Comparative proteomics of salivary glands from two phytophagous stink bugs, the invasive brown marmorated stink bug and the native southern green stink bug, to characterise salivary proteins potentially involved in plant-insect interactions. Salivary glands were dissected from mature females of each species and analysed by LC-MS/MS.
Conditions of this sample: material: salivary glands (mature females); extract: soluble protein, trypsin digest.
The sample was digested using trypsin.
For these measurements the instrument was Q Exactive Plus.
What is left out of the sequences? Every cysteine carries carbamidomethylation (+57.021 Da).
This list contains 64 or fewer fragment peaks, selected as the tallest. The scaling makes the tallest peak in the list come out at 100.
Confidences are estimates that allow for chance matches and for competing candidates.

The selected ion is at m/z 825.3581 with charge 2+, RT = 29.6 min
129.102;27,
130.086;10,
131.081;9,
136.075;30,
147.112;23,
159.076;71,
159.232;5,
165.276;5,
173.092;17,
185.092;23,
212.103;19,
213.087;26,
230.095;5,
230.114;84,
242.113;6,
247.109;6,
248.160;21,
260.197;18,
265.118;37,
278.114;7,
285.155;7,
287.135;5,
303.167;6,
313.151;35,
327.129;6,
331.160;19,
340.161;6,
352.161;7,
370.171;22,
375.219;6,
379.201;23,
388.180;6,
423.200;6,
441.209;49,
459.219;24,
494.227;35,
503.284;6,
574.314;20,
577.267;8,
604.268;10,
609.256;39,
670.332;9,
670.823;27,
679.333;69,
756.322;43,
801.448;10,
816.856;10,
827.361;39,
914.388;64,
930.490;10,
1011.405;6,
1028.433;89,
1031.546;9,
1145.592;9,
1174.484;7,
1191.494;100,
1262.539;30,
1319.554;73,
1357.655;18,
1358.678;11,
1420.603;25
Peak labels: y1 147.112, y2 248.160, y3 379.201, y4 494.227, y5 609.256, y6 756.322, y7 827.361, y8 914.388, y9 1028.433, y10 1191.494, y11 1262.539, y12 1319.554, y13 1420.603, b2 159.076, b3 230.114, b4 331.160, b5 388.180, b6 459.219, y1-H2O 129.102, y1-NH3 130.086, y9-NH3 1011.405, y10-NH3 1174.484, b3-H2O 212.103, b4-H2O 313.151, b5-H2O 370.171, b6-H2O 441.209, b7-H2O 604.268, a2 131.081, a4 303.167, internal-AT 173.092, internal-YN 278.114, internal-GATG 287.135, Y immonium 136.075
Top hit: TGATGAYNSAFDDMTK
P(correct): 0.99
Molecular formula: C69H104N18O27S | Calculated monoisotopic mass: 1648.7039 Da | Precursor mass error: -1.4 ppm | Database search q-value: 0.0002 | Observed mass: 1648.702 Da | Residues the ladder does not order: T1-G2
Apparently also in the isolation window: EYPDNTENIAQDLK/2 at m/z 825.39, with y2 260.197, y4 503.284, y5 574.314, y7 801.448, y8 930.490, y12 1357.655